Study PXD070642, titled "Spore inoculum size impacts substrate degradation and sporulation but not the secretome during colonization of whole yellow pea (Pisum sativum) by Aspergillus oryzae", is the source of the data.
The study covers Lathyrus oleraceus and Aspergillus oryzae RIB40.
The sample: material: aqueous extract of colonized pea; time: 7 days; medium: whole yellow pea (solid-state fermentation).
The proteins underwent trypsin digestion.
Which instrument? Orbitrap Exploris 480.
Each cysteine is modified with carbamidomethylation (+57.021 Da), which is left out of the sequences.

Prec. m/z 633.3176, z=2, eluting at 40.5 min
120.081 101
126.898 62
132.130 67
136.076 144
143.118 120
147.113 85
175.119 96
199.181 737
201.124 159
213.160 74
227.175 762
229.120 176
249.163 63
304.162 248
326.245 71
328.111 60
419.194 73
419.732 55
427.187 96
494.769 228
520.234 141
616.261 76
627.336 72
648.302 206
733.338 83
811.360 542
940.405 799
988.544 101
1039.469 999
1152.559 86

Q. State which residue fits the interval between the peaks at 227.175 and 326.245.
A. The gap equals 99.070 and corresponds to valine (V), which has a residue mass of 99.068.

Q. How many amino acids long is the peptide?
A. It contains 10 residues.

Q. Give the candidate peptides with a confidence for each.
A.
1) LLVEYQTDER, 0.90

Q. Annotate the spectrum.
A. 175.12 -> y1; 304.16 -> y2; 419.19 -> y3; 520.23 -> y4; 648.30 -> y5; 811.36 -> y6; 940.41 -> y7; 1039.47 -> y8; 1152.56 -> y9; 227.18 -> b2; 326.25 -> b3; 199.18 -> a2; 201.12 -> internal VE-CO; 213.16 -> internal LV; 229.12 -> internal VE; 136.08 -> immonium Y

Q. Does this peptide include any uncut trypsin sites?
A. No missed sites.

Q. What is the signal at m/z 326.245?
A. m/z 326.245: b3, the first 3 residues (LLV), charge 1+.